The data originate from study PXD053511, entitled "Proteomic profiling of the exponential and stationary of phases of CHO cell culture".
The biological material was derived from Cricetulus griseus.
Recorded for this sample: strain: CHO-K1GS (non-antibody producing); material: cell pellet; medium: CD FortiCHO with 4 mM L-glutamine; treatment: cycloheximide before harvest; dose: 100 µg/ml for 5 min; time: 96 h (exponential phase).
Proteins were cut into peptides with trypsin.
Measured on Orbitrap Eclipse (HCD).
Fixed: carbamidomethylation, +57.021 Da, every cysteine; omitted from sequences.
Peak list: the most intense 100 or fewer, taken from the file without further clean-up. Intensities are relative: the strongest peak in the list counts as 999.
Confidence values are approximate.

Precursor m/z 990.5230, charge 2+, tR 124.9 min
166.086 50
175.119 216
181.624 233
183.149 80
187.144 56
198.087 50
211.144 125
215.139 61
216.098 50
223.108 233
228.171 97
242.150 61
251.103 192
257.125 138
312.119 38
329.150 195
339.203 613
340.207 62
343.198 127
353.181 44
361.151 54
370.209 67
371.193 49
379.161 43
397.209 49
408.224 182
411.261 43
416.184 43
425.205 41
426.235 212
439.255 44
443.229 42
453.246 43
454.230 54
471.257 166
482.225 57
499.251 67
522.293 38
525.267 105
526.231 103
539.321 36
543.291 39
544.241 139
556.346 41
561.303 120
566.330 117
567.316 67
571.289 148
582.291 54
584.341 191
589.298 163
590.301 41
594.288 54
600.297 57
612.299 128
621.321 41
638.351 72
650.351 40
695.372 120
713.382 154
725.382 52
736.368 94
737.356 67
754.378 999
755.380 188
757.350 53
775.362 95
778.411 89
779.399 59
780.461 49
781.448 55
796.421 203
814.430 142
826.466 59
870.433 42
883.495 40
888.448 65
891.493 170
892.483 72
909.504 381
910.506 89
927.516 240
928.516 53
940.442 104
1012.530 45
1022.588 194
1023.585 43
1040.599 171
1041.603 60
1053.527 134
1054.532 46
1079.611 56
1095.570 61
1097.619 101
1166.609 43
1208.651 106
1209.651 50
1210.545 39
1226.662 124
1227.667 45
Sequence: TIQQLETLLGEPLQSYF
Match probability: 0.99
Molecular formula: C91H142N20O29
Monoisotopic mass: 1979.0252 Da
Precursor mass error: +3.2 ppm
Share of listed intensity explained: 73%
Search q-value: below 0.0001
Measured neutral mass: 1979.031 Da
Order not shown by the fragments: T1-I2, P12-L13
Interpreted peaks:
y1: 166.086
int PL-CO: 183.149
a2: 187.144
int QS-H2O: 198.087
int PL: 211.144
b2: 215.139
int QS: 216.098
int SY-CO: 223.108
int IQ: 242.150
int SY: 251.103
int QQ: 257.125
y2: 329.150
int PLQ: 339.203
int PLQ 13C: 340.207
b3: 343.198
int QLE-H2O: 353.181
int QSY-H2O: 361.151
int IQQ: 370.209
int QLE: 371.193
int QSY: 379.161
int LGEP: 397.209
y3: 416.184
int PLQS: 426.235
b4-H2O: 453.246
b4-NH3: 454.230
b4: 471.257
int QQLE: 499.251
y4-H2O: 526.231
y4: 544.241
a5: 556.346
b5-H2O: 566.330
b5-NH3: 567.316
b5: 584.341
int PLQSY: 589.298
int PLQSY 13C: 590.301
b6-H2O: 695.372
b6: 713.382
y6-H2O: 736.368
y6-NH3: 737.356
y6: 754.378
y6 13C: 755.380
b7-H2O: 796.421
b7: 814.430
b8-H2O: 909.504
b8-H2O 13C: 910.506
b8: 927.516
b8 13C: 928.516
y8: 940.442
b9-H2O: 1022.588
b9-H2O 13C: 1023.585
b9: 1040.599
b9 13C: 1041.603
y9: 1053.527
y9 13C: 1054.532
b10-H2O: 1079.611
b10: 1097.619
y10: 1166.609
b11-H2O: 1208.651
b11-H2O 13C: 1209.651
b11: 1226.662
b11 13C: 1227.667